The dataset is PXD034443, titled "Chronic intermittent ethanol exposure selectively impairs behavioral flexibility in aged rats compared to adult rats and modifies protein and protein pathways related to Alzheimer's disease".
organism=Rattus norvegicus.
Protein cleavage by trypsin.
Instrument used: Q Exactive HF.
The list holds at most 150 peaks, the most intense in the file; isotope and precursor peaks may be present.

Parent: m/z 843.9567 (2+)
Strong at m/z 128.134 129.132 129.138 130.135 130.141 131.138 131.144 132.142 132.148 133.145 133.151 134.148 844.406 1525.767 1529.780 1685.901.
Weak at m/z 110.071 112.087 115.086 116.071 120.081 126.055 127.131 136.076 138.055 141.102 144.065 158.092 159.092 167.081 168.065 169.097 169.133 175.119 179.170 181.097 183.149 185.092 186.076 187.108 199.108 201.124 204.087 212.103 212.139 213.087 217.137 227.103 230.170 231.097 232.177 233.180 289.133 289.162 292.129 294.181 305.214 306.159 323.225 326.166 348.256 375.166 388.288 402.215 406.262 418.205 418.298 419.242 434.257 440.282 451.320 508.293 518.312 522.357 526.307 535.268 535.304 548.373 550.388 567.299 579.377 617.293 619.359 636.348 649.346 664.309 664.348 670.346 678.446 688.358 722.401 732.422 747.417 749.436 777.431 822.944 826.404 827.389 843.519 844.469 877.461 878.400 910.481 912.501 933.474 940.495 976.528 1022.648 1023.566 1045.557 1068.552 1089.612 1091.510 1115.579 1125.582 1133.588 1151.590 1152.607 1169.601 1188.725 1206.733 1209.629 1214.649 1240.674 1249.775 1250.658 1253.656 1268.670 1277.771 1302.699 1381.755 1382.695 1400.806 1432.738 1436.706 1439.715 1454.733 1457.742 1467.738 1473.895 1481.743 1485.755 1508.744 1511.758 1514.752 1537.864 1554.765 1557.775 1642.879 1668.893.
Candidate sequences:
1. (+304.21)-ETEIYQTVLMR: near certain
Mods: a TMTpro tag on the N-terminus | Molecular formula: C68[13C]7H124N16[15N]2O23S | Calculated monoisotopic mass: 1685.8983 Da | Mass error: +0.3 ppm | Backbone bonds with an ion: 10 of 10 | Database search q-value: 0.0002 | Residues the ladder does not order: none
Matched peaks: 112.09 is immonium R-NH3, 127.13 is reporter, 128.13 is reporter, 129.13 is reporter, 129.14 is reporter, 130.14 is reporter, 130.14 is reporter, 131.14 is reporter, 131.14 is reporter, 132.14 is reporter, 132.15 is reporter, 133.15 is reporter, 133.15 is reporter, 134.15 is reporter, 136.08 is immonium Y, 158.09 is y1-NH3, 175.12 is y1, 289.13 is y2-NH3, 305.21 is tag ion, 306.16 is y2, 402.22 is y3-NH3, 406.26 is a1, 419.24 is y3, 434.26 is b1, 518.31 is y4, 535.30 is b2, 619.36 is y5, 636.35 is a3, 664.35 is b3, 747.42 is y6, 749.44 is a4, 777.43 is b4, 910.48 is y7, 912.50 is a5, 940.50 is b5, 1023.57 is y8, 1068.55 is b6, 1151.59 is b7-H2O, 1169.60 is b7, 1240.67 is a8, 1250.66 is b8-H2O, 1253.66 is y10, 1268.67 is b8, 1381.76 is b9